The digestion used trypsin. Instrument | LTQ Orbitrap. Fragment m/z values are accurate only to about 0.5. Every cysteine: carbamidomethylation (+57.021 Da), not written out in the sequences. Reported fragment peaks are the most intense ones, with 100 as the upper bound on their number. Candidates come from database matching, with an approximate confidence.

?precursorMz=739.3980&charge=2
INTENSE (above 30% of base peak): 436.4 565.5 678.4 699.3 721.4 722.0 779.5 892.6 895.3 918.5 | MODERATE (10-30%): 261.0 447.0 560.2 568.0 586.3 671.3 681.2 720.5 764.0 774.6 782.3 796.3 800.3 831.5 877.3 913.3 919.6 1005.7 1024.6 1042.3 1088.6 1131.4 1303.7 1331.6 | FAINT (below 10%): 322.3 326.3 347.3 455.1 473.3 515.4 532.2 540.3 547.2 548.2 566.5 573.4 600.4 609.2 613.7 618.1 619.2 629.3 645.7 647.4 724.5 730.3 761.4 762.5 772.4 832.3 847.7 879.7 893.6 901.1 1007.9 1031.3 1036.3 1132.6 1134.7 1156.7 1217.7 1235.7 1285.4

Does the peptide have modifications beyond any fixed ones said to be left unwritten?
No, none to report.

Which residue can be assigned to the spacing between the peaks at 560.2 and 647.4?
Spacing 87.2 -> serine (S), residue mass 87.0.

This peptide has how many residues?
Residue count: 14.

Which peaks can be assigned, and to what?
y3 +TVK 347.3
y7 774.6
y8 +G 831.5
y9 +S 918.5
y11 +GI 1088.6
y12 +E 1217.7
y12(2+) 609.2
b2 +FL 261.0
b4 +EG 447.0
b5 +I 560.2
b6 +S 647.4
b11 1131.4
b13 +TV 1331.6
b6-H2O 629.3
a5 532.2
precursor-H2O(2+) 730.3
y8+i 832.3
y9+i 919.6

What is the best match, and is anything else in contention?
FLEGISGEANITVK
Match confidence: 0.99
Alternatives: none found

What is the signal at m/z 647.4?
The peak at m/z 647.4 is the ion b6, which here means the first 6 residues (FLEGIS), charge 1+.

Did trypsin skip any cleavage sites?
None were missed.

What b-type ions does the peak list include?
b2, b4, b5, b6, b11 and b13.

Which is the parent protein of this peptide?
Os04g0628600 protein (Os04g0628600, Q0J9W2), residues 242 to 255; it is shared, with other genes numbering 2.